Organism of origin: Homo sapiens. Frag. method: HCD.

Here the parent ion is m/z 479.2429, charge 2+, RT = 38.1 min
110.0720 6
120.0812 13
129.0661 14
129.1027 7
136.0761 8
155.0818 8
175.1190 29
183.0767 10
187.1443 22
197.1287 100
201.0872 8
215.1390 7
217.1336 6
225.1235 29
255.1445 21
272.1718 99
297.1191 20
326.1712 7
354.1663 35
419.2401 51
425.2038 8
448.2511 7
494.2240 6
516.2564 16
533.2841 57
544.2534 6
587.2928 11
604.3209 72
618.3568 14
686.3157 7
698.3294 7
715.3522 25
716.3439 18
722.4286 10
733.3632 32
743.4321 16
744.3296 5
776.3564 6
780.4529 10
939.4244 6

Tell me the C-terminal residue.
That is arginine (R).

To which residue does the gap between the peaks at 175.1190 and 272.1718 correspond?
Gap: 97.0528 | Match: proline (P) | Residue mass: 97.0528

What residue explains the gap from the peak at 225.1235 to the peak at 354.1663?
Taking the difference yields 129.0428, in agreement with glutamate (E), residue mass 129.0426.

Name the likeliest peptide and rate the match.
(pyro)-QIEANFPR
Estimated probability: 99%

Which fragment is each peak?
immonium F 120.0812, y1 175.1190, internal EA-H2O 183.0767, a2 197.1287, internal EA 201.0872, b2 225.1235, y2-NH3 255.1445, y2 272.1718, a3 326.1712, b3 354.1663, y3 419.2401, b4 425.2038, y4-NH3 516.2564, y4 533.2841, y5-NH3 587.2928, y5 604.3209, b6 686.3157, y6-H2O 715.3522, y6-NH3 716.3439, y6 733.3632

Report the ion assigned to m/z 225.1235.
m/z 225.1235 corresponds to b2, i.e. the first 2 residues (QI), charge 1+.

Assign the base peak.
The m/z 197.1287 peak is a2, meaning the first 2 residues (QI), charge 1+, minus CO.